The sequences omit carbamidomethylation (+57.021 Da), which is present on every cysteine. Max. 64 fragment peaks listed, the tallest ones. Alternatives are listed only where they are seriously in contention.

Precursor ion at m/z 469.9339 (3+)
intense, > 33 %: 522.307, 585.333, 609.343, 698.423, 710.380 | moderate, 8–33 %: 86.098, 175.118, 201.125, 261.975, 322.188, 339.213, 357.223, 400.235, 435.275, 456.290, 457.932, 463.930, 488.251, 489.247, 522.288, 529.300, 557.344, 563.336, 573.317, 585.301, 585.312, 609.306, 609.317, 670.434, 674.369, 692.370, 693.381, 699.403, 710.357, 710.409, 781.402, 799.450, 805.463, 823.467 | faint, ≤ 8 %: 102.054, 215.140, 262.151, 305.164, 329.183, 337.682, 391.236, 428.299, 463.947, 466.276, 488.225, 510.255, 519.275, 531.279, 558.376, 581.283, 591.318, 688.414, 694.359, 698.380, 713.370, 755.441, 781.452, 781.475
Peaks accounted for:
mz,ion
175.118,y1 +R
322.188,y2 +F
435.275,y3 +L
522.307,y4 +S
609.343,y5 +S
710.380,y6 +T
823.467,y7 +L
357.223,b3 +RLS
456.290,b4 +V
585.333,b5 +E
698.423,b6 +L
400.235,b7^2 +T
305.164,y2-17
591.318,y5-18
692.370,y6-18
805.463,y7-18
339.213,b3-18
781.452,b7-18
391.236,b7-18^2
428.299,a4
463.930,precursor-18^3
201.125,internal-LS
215.140,internal-LT
86.098,imm. L/I
102.054,imm. E
Peptide call: RLSVELTSSLFR (confident)
PTMs: none | Calculated mass: 1406.7882 Da | Share of listed intensity explained: 58% | From protein: Catenin beta-1 (CTNNB1, P35222) | Protein's organism: Homo sapiens | Neutral mass: 1406.780 Da

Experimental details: The sample derives from Homo sapiens. Sample conditions: material: induced pluripotent stem cells; strain: 32R1-P32. Digest: trypsin. MS instrument: TripleTOF 5600.